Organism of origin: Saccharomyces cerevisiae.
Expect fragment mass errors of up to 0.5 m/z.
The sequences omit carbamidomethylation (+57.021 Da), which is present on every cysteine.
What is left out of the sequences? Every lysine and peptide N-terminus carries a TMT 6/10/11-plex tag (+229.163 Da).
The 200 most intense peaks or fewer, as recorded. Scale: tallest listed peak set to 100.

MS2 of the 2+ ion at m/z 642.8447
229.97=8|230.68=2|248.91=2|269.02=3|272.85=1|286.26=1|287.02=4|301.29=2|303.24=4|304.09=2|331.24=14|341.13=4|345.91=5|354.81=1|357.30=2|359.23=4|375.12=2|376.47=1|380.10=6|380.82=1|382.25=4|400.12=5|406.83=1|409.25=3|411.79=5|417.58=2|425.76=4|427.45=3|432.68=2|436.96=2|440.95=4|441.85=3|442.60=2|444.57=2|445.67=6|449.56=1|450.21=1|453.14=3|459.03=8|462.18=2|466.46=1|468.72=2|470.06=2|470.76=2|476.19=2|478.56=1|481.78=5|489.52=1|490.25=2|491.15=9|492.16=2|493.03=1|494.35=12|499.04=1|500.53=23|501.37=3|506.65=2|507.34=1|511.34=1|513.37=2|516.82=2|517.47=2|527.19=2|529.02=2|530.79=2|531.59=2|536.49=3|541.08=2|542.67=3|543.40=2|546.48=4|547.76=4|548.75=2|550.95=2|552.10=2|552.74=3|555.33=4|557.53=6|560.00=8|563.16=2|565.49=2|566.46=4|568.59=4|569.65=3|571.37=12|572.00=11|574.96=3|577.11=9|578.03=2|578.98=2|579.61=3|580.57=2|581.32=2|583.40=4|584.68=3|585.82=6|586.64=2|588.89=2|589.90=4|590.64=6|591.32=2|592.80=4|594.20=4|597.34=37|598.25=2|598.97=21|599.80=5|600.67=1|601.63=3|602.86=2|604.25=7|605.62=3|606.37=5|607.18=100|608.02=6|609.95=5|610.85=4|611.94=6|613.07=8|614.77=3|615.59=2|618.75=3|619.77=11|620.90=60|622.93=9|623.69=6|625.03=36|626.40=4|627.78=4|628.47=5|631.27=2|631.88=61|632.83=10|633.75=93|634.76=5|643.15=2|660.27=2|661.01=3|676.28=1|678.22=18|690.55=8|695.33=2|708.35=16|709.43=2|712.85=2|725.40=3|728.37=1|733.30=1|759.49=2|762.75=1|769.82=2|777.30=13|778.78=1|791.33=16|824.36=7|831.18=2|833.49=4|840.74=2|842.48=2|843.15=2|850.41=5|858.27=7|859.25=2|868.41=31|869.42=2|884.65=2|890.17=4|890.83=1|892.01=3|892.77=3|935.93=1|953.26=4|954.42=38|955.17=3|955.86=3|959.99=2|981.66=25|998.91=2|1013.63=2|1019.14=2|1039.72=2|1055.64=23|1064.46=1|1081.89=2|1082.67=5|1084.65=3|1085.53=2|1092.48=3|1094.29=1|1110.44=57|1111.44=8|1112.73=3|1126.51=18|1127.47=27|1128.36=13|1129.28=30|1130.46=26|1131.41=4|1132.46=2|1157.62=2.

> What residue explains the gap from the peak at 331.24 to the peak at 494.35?
The interval measures 163.11 and matches tyrosine (Y), residue mass 163.06.

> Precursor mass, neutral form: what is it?
That works out to 1283.675 Da: (m/z − 1.00728) × 2.

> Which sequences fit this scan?
TYLTCLER
How sure: 0.99

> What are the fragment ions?
a1 303.24
b1 331.24
b2 494.35
y4 577.11
y4 M+1 578.03
b3 607.18
b3 M+1 608.02
prec-H2O 2+ 633.75
y5 678.22
b4 708.35
b4 M+1 709.43
y6 791.33
b5-H2O 850.41
b5 868.41
b5 M+1 869.42
y7 954.42
b6 981.66
b7-H2O 1092.48
b7 1110.44
b7 M+1 1111.44

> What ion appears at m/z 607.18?
m/z 607.18 is identified as b3, representing the first 3 residues (TYL), charge 1+.

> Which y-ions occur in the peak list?
y4, y5, y6 and y7.

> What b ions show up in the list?
b1, b2, b3, b4, b5, b6 and b7.

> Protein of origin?
Nuclear mRNA export protein SAC3 (SAC3, P46674), residues 527 to 534.